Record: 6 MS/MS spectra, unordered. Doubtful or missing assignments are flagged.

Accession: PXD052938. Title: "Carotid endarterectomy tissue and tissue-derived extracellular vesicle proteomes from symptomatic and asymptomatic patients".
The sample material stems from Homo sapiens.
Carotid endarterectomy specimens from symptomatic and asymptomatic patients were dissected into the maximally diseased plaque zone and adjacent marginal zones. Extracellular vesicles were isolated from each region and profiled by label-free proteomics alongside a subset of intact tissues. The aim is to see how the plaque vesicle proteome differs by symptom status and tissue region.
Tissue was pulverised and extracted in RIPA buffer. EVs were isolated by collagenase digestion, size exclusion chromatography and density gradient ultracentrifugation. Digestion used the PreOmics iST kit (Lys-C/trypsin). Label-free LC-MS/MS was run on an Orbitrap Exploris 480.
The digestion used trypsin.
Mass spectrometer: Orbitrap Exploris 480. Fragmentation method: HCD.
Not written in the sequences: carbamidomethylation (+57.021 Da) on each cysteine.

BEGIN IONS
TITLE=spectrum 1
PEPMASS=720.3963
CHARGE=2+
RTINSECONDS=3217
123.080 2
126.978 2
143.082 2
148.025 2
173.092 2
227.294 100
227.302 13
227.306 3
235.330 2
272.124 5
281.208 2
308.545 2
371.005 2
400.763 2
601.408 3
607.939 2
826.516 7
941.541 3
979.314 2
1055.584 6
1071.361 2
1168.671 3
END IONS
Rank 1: AAELNDPQSILLR
Reliability: almost certain, 99%
Runners-up: none close
Chemical formula: C62H106N18O21
Calculated monoisotopic mass: 1438.7780 Da
Intensity explained: 18%
Cleavages seen: 6 of 12
Protein match: Endoglin (ENG, P17813)
Residues the ladder does not order: P7-Q8, S9-R13
Matched peaks:
- 601.41: y5
- 826.52: y7
- 941.54: y8
- 1055.58: y9
- 1168.67: y10
- 143.08: b2
- 272.12: b3

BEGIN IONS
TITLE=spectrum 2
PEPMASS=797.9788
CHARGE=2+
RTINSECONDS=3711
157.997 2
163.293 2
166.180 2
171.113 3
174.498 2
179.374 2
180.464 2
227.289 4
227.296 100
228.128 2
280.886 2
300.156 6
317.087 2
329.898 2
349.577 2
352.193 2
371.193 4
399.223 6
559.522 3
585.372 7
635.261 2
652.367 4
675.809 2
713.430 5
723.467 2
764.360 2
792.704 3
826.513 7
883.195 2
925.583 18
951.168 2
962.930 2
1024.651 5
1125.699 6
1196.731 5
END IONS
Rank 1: AVEVATVVIQPSVLR[Methyl]
Reliability: highly likely, 85%
Runners-up: none close
Chemical formula: C72H127N19O21
Calculated monoisotopic mass: 1593.9454 Da
Intensity explained: 32%
Cleavages seen: 9 of 14
Protein match: Prostaglandin F2 receptor negative regulator (PTGFRN, Q9P2B2)
Residues the ladder does not order: A1-V2, P11-R15
Matched peaks:
- 585.37: y5
- 713.43: y6
- 826.51: y7
- 925.58: y8
- 1024.65: y9
- 1125.70: y10
- 1196.73: y11
- 171.11: b2
- 300.16: b3
- 399.22: b4
- 652.37: b7-18

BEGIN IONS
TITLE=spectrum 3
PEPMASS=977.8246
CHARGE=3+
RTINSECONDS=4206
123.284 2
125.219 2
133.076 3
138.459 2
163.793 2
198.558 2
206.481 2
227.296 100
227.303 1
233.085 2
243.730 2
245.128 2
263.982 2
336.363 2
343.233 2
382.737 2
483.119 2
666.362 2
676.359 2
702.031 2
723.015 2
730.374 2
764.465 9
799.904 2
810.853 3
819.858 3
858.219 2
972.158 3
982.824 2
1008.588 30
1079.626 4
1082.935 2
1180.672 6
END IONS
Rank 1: GKN[Deamidated]GGPAYEM[Oxidation]PAFTAELTAPFPPVGAPVK
Reliability: about even, 60%
Runners-up: none close
Matched peaks:
- 343.23: y3
- 764.47: y8
- 382.74: y8^2
- 1008.59: y10
- 1079.63: y11
- 1180.67: y12
- 819.86: b16^2
- 810.85: b16-18^2
- 972.16: precursor-17^3

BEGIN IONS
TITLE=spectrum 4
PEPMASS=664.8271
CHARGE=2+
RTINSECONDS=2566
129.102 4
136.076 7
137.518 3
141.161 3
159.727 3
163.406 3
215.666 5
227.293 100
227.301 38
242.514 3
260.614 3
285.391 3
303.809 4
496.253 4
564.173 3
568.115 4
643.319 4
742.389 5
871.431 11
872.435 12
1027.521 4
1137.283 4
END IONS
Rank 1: ATEGVEVFYTGR
Reliability: highly likely, 90%
Runners-up: none close
Chemical formula: C59H89N15O20
Calculated monoisotopic mass: 1327.6408 Da
Intensity explained: 20%
Cleavages seen: 5 of 11
Protein match: Glutathione hydrolase 5 proenzyme (GGT5, P36269)
Residues the ladder does not order: A1-E3, G4-V5, Y9-R12
Matched peaks:
- 496.25: y4
- 643.32: y5
- 742.39: y6
- 871.43: y7
- 1027.52: y9
- 136.08: Imm-Y
- 872.44: y7 M+1

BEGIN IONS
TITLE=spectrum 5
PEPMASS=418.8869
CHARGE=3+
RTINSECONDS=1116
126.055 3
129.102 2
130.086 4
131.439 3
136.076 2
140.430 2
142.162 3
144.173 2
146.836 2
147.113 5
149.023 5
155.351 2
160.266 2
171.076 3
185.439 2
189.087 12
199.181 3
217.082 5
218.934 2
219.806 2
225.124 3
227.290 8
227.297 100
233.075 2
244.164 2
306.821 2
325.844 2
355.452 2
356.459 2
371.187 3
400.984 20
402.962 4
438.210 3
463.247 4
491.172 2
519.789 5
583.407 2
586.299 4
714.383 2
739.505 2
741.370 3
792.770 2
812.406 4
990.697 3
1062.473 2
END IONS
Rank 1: SEILAHW[Oxidation]SPAK
Reliability: about even, 45%
Runners-up: SEILAHWSP[Oxidation]AK, less likely, 30%
Matched peaks under the best match:
- 147.11: y1
- 741.37: y6
- 371.19: y6^2
- 812.41: y7
- 463.25: y8^2
- 519.79: y9^2
- 217.08: b2
- 129.10: y1-18
- 130.09: y1-17
- 586.30: y5-18
- 189.09: a2

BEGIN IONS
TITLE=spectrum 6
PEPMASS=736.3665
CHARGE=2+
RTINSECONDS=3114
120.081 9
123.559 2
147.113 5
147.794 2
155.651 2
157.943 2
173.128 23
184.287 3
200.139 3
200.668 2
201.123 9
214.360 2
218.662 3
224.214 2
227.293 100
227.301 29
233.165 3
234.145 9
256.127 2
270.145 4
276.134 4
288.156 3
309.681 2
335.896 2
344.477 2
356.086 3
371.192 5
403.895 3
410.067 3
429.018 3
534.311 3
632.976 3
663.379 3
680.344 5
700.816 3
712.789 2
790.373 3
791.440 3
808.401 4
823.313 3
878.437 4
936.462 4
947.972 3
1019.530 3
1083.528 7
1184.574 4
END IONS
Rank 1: SLSTFQQM[Oxidation]WISK
Reliability: more likely than not, 80%
Runners-up: SLSTFQQMW[Oxidation]ISK, less likely, 15%
Matched peaks under the best match:
- 147.11: y1
- 234.15: y2
- 680.34: y5
- 808.40: y6
- 936.46: y7
- 1083.53: y8
- 1184.57: y9
- 201.12: b2
- 288.16: b3
- 1019.53: y8-64
- 270.15: b3-18
- 371.19: b4-18
- 173.13: a2
- 120.08: Imm-F